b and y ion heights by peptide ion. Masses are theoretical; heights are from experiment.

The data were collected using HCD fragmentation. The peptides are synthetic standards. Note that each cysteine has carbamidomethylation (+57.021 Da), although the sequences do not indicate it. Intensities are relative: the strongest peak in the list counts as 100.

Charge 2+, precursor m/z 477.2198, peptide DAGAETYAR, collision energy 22
175.119 (4%) [y1]  187.071 (53%) [b2]  244.093 (40%) [b3]  246.156 (6%) [y2]  315.130 (30%) [b4]
320.158 (3%) [y5++]  355.677 (2%) [y6++]  384.188 (8%) [y7++]  409.219 (13%) [y3]  419.706 (5%) [y8++]
444.173 (9%) [b5]  510.267 (41%) [y4]  545.220 (2%) [b6]  639.310 (74%) [y5]  710.347 (22%) [y6]
767.368 (100%) [y7]

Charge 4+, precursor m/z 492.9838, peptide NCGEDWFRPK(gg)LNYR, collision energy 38
175.119 (42%) [y1]  275.081 (16%) [b2]  332.102 (5%) [b3]  338.182 (30%) [y2]  452.225 (39%) [y3]
452.754 (16%) [y6++]  461.145 (4%) [b4]  530.804 (31%) [y7++]  565.309 (27%) [y4]  604.338 (100%) [y8++]
697.378 (45%) [y9++]  754.891 (36%) [y10++]  807.447 (4%) [y5]  819.413 (9%) [y11++]  847.924 (8%) [y12++]
904.500 (30%) [y6]

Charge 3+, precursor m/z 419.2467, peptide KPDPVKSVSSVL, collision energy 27
132.102 (100%) [y1]  226.155 (10%) [b2]  231.170 (3%) [y2]  341.182 (19%) [b3]  426.253 (3%) [b8++]
469.769 (5%) [b9++]  513.285 (25%) [b10++]  537.303 (17%) [b5]  562.819 (16%) [b11++]  665.398 (8%) [b6]
752.430 (6%) [b7]  851.499 (8%) [b8]  938.531 (8%) [b9]  1025.563 (5%) [b10]

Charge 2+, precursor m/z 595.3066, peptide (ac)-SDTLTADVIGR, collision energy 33
175.119 (6%) [y1]  232.140 (14%) [y2]  245.077 (3%) [b2]  345.224 (9%) [y3]  346.124 (33%) [b3]
444.293 (22%) [y4]  459.209 (7%) [b4]  559.320 (21%) [y5]  560.256 (4%) [b5]  630.357 (34%) [y6]
731.405 (100%) [y7]  844.489 (21%) [y8]  945.536 (3%) [y9]

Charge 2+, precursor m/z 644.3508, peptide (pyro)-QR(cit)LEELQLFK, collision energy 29
147.113 (56%) [y1]  269.124 (60%) [b2]  294.181 (85%) [y2]  382.208 (24%) [b3]  407.265 (43%) [y3]
510.292 (5%) [y8++]  511.251 (4%) [b4]  535.324 (34%) [y4]  640.294 (12%) [b5]  648.408 (49%) [y5]
753.378 (15%) [b6]  777.451 (75%) [y6]  881.436 (24%) [b7]  906.493 (87%) [y7]  994.520 (26%) [b8]
1019.577 (100%) [y8]  1141.589 (5%) [b9]

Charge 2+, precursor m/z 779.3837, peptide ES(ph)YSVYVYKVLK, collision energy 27
147.113 (17%) [y1]  260.197 (14%) [y2]  359.265 (14%) [y3]  487.360 (9%) [y4]  506.315 (5%) [y8++]
549.832 (8%) [y9++]  631.363 (9%) [y10++]  650.424 (32%) [y5]  749.492 (39%) [y6]  912.555 (100%) [y7]
1011.624 (19%) [y8]  1098.656 (31%) [y9]  1411.655 (3%) [b11]

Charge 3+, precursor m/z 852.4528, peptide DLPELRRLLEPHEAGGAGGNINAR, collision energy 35
175.119 (100%) [y1]  229.118 (18%) [b2]  246.156 (14%) [y2]  360.199 (5%) [y3]  440.754 (9%) [b7++]
497.296 (5%) [b8++]  553.838 (14%) [b9++]  612.297 (23%) [y13++]  618.359 (82%) [b10++]  644.347 (5%) [y6]
660.824 (50%) [y14++]  666.885 (9%) [b11++]  701.369 (73%) [y7]  725.345 (5%) [y15++]  735.415 (18%) [b12++]
772.406 (14%) [y8]  799.936 (27%) [b13++]  829.427 (27%) [y9]  835.455 (18%) [b14++]  886.449 (77%) [y10]
916.480 (9%) [y18++]  927.995 (14%) [b17++]  957.486 (95%) [y11]  985.016 (18%) [b19++]  1042.038 (32%) [b20++]
1086.529 (45%) [y12]  1098.580 (9%) [b21++]  1155.601 (14%) [b22++]  1223.588 (9%) [y13]  1320.640 (23%) [y14]

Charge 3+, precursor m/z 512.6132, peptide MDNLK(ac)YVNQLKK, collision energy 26
147.113 (6%) [y1]  247.075 (13%) [b2]  275.208 (4%) [y2]  322.657 (1%) [b5++]  361.118 (6%) [b3]
365.235 (2%) [y6++]  388.292 (3%) [y3]  446.766 (5%) [y7++]  474.202 (4%) [b4]  516.350 (3%) [y4]
531.819 (20%) [y8++]  588.361 (16%) [y9++]  630.393 (16%) [y5]  645.382 (44%) [y10++]  702.896 (100%) [y11++]
729.462 (9%) [y6]  807.371 (4%) [b6]  892.525 (18%) [y7]  1062.631 (9%) [y8]

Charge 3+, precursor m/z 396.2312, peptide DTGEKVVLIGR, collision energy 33
173.116 (1%) [y3++]  175.119 (37%) [y1]  217.082 (13%) [b2]  229.658 (1%) [y4++]  232.140 (52%) [y2]
274.103 (2%) [b3]  345.224 (100%) [y3]  392.774 (4%) [y7++]  403.146 (14%) [b4]  458.309 (94%) [y4]
485.806 (4%) [y9++]  531.241 (9%) [b5]  536.330 (1%) [y10++]  557.377 (70%) [y5]  630.309 (35%) [b6]
656.445 (40%) [y6]  729.378 (12%) [b7]  784.540 (7%) [y7]  842.462 (1%) [b8]

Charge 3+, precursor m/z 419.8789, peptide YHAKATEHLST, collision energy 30
120.066 (55%) [y1]  207.098 (31%) [y2]  250.634 (1%) [b4++]  286.153 (3%) [b5++]  301.130 (100%) [b2]
372.167 (20%) [b3]  379.688 (2%) [y7++]  401.198 (2%) [b7++]  443.735 (1%) [y8++]  457.241 (4%) [y4]
469.728 (88%) [b8++]  479.254 (15%) [y9++]  500.262 (3%) [b4]  526.270 (16%) [b9++]  547.783 (9%) [y10++]
569.786 (7%) [b10++]  571.299 (2%) [b5]  586.283 (2%) [y5]  687.331 (3%) [y6]  758.368 (4%) [y7]
801.389 (4%) [b7]  886.463 (2%) [y8]  938.448 (3%) [b8]

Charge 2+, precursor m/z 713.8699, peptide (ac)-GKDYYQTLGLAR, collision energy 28
175.119 (29%) [y1]  228.134 (21%) [b2]  246.156 (21%) [y2]  343.161 (90%) [b3]  359.240 (9%) [y3]
416.262 (53%) [y4]  506.225 (54%) [b4]  529.346 (31%) [y5]  630.393 (72%) [y6]  664.354 (30%) [y11++]
669.288 (15%) [b5]  758.452 (88%) [y7]  797.346 (5%) [b6]  921.515 (100%) [y8]  1011.478 (4%) [b8]
1084.579 (64%) [y9]  1181.584 (4%) [b10]  1199.605 (66%) [y10]

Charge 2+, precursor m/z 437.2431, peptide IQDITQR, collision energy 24
175.119 (2%) [y1]  242.150 (29%) [b2]  303.178 (2%) [y2]  357.177 (8%) [b3]  380.701 (12%) [y6++]
404.225 (11%) [y3]  470.261 (1%) [b4]  517.309 (10%) [y4]  632.336 (100%) [y5]  760.395 (24%) [y6]